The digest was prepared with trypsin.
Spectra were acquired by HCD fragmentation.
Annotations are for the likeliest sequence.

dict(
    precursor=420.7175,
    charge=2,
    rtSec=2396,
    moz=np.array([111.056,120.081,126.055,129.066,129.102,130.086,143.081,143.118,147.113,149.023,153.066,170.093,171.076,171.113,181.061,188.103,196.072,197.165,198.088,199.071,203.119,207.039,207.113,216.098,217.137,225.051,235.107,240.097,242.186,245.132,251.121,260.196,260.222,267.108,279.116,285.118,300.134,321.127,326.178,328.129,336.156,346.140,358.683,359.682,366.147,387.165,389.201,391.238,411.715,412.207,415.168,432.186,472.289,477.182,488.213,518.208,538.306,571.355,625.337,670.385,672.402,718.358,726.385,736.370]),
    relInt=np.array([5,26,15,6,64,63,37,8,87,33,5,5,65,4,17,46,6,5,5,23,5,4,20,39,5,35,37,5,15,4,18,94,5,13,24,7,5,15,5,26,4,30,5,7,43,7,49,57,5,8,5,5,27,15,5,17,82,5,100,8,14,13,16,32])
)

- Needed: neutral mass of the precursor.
  With 1.00728 as the proton mass, (m/z − 1.00728) × 2 = 839.420 Da.

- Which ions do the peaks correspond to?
  147.113 = y1 +K | 260.196 = y2 +L | 391.238 = y3 +M | 538.306 = y4 +F | 625.337 = y5 +S | 726.385 = y6 +T | 216.098 = b2 +NT | 129.102 = y1-H2O | 130.086 = y1-NH3 | 242.186 = y2-H2O | 198.088 = b2-H2O | 199.071 = b2-NH3 | 285.118 = b3-H2O | 432.186 = b4-H2O | 188.103 = a2 | 411.715 = precursor-H2O 2+ | 412.207 = precursor-NH3 2+ | 207.113 = internal SF-CO | 217.137 = internal ML-CO | 235.107 = internal SF | 245.132 = internal ML | 251.121 = internal FM-CO | 279.116 = internal FM | 336.156 = internal TSF | 366.147 = internal SFM | 120.081 = imm F

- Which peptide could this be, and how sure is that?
  1. NTSFMLK, probability 0.99

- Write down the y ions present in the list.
  y1, y2, y3, y4, y5 and y6.

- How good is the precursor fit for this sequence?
  Since the calculated m/z is 420.7178, the error works out to -0.8 ppm.